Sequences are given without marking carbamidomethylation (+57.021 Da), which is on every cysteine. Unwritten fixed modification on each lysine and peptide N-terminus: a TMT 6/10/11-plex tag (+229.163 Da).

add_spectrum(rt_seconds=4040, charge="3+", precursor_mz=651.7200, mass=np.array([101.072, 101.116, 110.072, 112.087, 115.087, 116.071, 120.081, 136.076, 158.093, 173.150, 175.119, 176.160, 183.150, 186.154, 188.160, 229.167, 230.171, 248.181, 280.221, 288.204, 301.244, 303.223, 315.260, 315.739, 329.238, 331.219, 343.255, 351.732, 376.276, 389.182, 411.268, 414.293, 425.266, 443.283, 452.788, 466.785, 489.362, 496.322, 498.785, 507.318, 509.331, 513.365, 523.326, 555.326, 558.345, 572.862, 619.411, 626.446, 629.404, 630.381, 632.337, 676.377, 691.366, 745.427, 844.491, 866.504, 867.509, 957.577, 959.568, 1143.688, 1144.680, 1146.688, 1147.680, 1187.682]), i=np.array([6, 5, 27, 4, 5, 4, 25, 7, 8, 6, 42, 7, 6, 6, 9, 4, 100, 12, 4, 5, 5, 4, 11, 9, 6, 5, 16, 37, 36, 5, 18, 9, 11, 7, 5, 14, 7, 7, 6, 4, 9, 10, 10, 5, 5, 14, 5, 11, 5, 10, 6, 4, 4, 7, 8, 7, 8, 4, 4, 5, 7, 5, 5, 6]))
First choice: KDFM[+15.9949]IVLTNLER
How sure: fairly confident, 90%
Mods: oxidation on M4
Chemical formula: C82[13C]8H151N19[15N]2O24S
Monoisotopic mass: 1952.1171 Da
Bonds covered: 7 of 11
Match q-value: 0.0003
Protein: Laminin subunit alpha-2 (Lama2, Q60675)
Location: 668-679
Organism: Mus musculus
Observed mass: 1952.138 Da
Fragment ions: 175.119 -> y1 +R, 632.337 -> y5, 745.427 -> y6 +L, 844.491 -> y7 +V, 957.577 -> y8 +I, 351.732 -> b2^2+ +KD, 425.266 -> b3^2+ +F, 498.785 -> b4^2+ +M[+15.9949], 555.326 -> b5^2+ +I, 158.093 -> y1-17, 1187.682 -> y10-64, 630.381 -> precursor-64^3+, 112.087 -> imm(R-17), 120.081 -> imm(F), 230.171 -> whole tag

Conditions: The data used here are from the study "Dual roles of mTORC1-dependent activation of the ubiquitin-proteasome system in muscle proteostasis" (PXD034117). The origin of the sample is Mus musculus. Recorded for this sample: material: skeletal muscle. The digestion used trypsin. Spectra were acquired on Q Exactive HF.